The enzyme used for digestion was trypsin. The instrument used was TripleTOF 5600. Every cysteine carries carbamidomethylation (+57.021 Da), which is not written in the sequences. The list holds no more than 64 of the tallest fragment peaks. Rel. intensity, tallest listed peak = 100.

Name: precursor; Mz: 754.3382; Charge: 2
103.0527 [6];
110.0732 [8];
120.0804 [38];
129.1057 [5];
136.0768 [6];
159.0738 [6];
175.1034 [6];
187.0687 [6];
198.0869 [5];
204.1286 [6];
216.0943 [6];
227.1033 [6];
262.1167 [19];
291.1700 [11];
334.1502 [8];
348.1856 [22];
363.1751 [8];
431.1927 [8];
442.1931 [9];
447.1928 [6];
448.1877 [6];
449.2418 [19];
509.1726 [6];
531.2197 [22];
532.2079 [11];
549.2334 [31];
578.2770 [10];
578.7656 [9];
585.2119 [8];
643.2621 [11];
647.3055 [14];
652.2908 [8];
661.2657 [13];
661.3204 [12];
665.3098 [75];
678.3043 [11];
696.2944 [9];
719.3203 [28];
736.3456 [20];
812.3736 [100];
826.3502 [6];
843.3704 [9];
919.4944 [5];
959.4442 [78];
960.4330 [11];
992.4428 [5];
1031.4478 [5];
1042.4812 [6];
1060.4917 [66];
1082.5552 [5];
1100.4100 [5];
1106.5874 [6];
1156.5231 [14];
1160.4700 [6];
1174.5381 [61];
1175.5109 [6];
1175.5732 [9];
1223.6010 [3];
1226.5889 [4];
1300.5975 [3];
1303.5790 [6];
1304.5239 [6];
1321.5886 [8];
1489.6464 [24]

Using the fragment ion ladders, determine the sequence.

With m/z 754.3382 and charge 2+, the precursor has a neutral mass of 1506.662 Da.

From a start of water plus a proton (19.018), the y ions read from the C-terminal end:
y? 291.1700: +272.1522 = residues left unassigned
y? 348.1856: +57.0156 = G
y? 449.2418: +101.0562 = T
y? 578.2770: +129.0352 = E
y? 665.3098: +87.0328 = S
y? 812.3736: +147.0638 = F
y? 959.4442: +147.0706 = F
y? 1060.4917: +101.0475 = T
y? 1174.5381: +114.0464 = N
y? 1321.5886: +147.0505 = F
Remainder from the last y ion to MH+: 186.08 = a mass that would fit W, or A + D, or E + G, or S + V

b ions: N-terminus first, starting mass one proton (1.007):
b? 187.0687: +186.0614 = a mass that would fit W, or A + D, or E + G
b? 448.1877: +261.1190 = a mass that would fit F + N
b? 549.2334: +101.0457 = T
b? 696.2944: +147.0610 = F
b? 843.3704: +147.0760 = F

Combined: {186.0614}FNTFFSETG{272.1522}. These steps give only the mass of each gap.

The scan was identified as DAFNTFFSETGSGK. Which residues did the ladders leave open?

186.0614 = DA (calculated 186.064)
272.1522 = SGK (calculated 272.148)
Peptide mass: 1506.663 Da (calculated).

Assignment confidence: 0.99
Peak annotations: imm F = 120.0804; a2 = 159.0738; b2 = 187.0687; int FN = 262.1167; y3 = 291.1700; y4 = 348.1856; b4 = 448.1877; y5 = 449.2418; b5-H2O = 531.2197; b5-NH3 = 532.2079; b5 = 549.2334; y6 = 578.2770; y11-H2O 2+ = 578.7656; y7-H2O = 647.3055; y12-H2O 2+ = 652.2908; y7 = 665.3098; b6 = 696.2944; y8 = 812.3736; b7-NH3 = 826.3502; b7 = 843.3704; y9 = 959.4442; y10-H2O = 1042.4812; y10 = 1060.4917; y11-H2O = 1156.5231; b10 = 1160.4700; y11 = 1174.5381; y12-H2O = 1303.5790; b12 = 1304.5239; y12 = 1321.5886